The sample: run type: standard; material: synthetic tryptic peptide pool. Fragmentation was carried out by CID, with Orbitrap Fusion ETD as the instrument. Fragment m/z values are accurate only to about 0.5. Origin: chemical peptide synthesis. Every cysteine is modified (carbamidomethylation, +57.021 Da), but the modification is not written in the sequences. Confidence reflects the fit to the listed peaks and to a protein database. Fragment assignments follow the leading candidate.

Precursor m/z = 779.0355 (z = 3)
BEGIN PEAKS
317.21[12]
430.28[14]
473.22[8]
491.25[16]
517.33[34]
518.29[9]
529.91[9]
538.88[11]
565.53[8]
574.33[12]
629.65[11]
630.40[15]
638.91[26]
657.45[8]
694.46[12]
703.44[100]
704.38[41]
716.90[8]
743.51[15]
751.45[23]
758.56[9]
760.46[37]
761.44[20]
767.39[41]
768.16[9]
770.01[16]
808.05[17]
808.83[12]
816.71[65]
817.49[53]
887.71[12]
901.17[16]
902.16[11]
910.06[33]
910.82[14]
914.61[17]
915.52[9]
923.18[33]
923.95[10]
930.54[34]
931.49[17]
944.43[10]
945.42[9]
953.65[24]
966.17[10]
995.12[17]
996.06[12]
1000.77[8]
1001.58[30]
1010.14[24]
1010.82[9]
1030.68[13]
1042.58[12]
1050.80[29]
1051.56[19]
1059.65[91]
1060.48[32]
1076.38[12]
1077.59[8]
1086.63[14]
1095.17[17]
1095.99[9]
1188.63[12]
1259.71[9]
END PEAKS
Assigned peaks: y3 317.21, y4 430.28, y5 517.33, y6 703.44, y8 930.54, y9 1059.65, y10 1188.63, y11 1259.71, y17(2+) 923.18, y19(2+) 995.12, y20(2+) 1030.68, b5 491.25, b11 1076.38, b11(2+) 538.88, b12(2+) 574.33, b13(2+) 638.91, b15(2+) 760.46, b17(2+) 910.06, b18(2+) 953.65, b19(2+) 1010.14, b21(2+) 1095.17, y9-NH3 1042.58, b11-H2O(2+) 529.91, b14-H2O(2+) 694.46, b15-H2O(2+) 751.45, b16-H2O(2+) 808.05, b18-H2O(2+) 944.43, b16(2+) or y7 816.71, y5 M+1 518.29, y6 M+1 704.38, y8 M+1 931.49, y9 M+1 1060.48
Candidate sequences:
1) CDAGSPSKDSAAEENLWSLVAK: very high
PTMs: only the fixed ones
Theoretical neutral mass: 2334.0798 Da
Precursor error: +2.1 ppm
Intensity explained: 63%
Observed mass: 2334.085 Da
Stretches of unproven order: C1-D2, G4-S5, P6-A11, V20-A21